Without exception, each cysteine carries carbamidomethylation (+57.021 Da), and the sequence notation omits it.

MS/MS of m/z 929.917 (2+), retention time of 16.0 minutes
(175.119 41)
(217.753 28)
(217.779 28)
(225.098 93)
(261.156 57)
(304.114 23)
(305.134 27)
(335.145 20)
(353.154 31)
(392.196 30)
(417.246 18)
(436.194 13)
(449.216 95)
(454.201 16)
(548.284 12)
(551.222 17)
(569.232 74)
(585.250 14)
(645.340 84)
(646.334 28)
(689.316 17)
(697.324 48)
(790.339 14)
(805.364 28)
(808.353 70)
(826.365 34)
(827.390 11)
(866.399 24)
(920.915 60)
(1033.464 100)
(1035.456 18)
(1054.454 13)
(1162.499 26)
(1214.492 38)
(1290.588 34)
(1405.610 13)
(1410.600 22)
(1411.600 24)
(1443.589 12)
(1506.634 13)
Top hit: HSQTDKEPMCPVGMNK, probability 99%
Modifications: only the fixed ones; Chemical formula: C75H123N23O26S3; Monoisotopic mass: 1857.8172 Da; Source protein: Collagen type IV alpha 2 chain (COL4A2, F1N7Q7); Organism: Bos taurus
Fragment assignments:
  1033.46 y9
  449.22 y4
  225.10 b2
  645.34 y6
  569.23 b5
  808.35 b7-H2O
  920.92 precursor-H2O^2+
  261.16 y2
  697.32 b6
  1214.49 b10
  826.37 b7
  1290.59 y11
  353.15 b3
  392.20 y3
  805.36 y7
  1162.50 y10
  1411.60 b12 iso1
  1410.60 b12
  335.15 b3-H2O
  551.22 b5-H2O
  454.20 b4
  585.25 int(PMCPV)
  1405.61 y12
  436.19 b4-H2O
  1054.45 b9
  548.28 y5

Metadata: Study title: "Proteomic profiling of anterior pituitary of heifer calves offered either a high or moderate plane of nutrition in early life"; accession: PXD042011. The specimen is from Bos taurus. Frozen pituitary tissue was bead-homogenised and the protein extracted, then digested with the PreOmics iST kit. Label-free LC-MS/MS used an M-Class UPLC coupled to a Q Exactive HF-X in random order. Proteins were quantified with MaxQuant. Sample conditions: material: anterior pituitary; time: 21 weeks of age. The sample was digested using trypsin. Fragmented by HCD.